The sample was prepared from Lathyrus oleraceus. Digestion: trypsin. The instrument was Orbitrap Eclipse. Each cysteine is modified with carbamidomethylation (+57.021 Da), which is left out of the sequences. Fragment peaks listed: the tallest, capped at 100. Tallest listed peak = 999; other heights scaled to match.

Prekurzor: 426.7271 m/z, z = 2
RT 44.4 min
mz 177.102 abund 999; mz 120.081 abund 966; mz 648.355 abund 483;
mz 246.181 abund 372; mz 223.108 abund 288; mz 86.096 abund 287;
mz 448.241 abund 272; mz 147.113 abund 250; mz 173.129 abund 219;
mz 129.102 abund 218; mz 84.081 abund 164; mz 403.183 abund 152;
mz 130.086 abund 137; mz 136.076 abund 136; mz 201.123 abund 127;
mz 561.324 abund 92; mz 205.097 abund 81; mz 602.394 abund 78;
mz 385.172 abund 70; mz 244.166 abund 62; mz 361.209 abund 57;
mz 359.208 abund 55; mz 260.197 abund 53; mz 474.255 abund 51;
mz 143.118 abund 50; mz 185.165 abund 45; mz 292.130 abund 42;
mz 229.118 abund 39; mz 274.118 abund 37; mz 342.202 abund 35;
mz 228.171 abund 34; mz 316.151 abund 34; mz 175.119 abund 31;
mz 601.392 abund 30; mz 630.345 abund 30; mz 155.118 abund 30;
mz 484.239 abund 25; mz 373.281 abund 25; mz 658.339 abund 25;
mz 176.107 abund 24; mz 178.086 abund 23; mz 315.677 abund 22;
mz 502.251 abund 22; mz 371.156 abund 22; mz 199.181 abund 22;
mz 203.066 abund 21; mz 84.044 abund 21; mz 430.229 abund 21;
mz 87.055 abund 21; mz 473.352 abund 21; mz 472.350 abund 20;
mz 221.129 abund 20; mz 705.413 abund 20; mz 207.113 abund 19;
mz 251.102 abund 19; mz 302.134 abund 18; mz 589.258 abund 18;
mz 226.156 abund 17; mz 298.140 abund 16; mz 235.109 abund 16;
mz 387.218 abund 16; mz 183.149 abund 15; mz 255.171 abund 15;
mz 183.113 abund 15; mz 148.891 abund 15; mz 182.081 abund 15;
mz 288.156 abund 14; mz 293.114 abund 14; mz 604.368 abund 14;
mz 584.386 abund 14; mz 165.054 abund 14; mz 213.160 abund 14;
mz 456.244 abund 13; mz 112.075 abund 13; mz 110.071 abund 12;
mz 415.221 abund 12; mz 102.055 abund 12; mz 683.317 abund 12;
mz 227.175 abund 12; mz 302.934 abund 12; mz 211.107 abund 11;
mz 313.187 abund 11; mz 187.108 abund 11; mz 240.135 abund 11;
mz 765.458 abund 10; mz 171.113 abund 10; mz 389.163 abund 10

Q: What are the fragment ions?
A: 147.113 (y1 +K), 246.181 (y2 +V), 361.209 (y3 +D), 448.241 (y4 +S), 561.324 (y5 +I), 648.355 (y6 +S), 205.097 (b2 +GF), 292.130 (b3 +S), 129.102 (y1-H2O), 130.086 (y1-NH3), 228.171 (y2-H2O), 430.229 (y4-H2O), 630.345 (y6-H2O), 315.677 (y6-H2O++), 274.118 (b3-H2O), 589.258 (b6-H2O), 177.102 (a2), 173.129 (int(SI-CO)), 183.113 (int(SI-H2O)), 201.123 (int(SI)), 203.066 (int(SD)), 207.113 (int(FS-CO)), 235.109 (int(FS)), 288.156 (int(SIS)), 298.140 (int(ISD-H2O)), 302.134 (int(SDV)), 316.151 (int(ISD)), 403.183 (int(SISD)), 415.221 (int(ISDV)), 84.081 (imm(K-NH3)), 86.096 (imm(L/I)), 120.081 (imm(F))

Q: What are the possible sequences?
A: GFSISDVK, probability 0.99